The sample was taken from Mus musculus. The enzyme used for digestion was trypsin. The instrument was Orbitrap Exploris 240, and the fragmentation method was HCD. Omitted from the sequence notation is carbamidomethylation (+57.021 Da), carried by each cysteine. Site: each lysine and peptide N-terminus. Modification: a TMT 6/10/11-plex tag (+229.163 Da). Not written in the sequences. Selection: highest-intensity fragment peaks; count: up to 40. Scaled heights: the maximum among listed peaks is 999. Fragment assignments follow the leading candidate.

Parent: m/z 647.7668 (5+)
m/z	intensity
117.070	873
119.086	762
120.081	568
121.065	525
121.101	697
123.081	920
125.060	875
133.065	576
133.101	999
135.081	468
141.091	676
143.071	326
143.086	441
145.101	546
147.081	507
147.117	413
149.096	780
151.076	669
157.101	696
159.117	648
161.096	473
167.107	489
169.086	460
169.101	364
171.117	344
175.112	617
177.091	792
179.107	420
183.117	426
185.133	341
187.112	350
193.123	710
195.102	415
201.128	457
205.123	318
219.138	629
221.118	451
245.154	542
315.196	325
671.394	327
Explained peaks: 120.081 Imm-F | 671.394 b5-H2O
Assignment: STAISLFYELSENDLNFIKQSK - 60%
Neutral mass: 3233.798 Da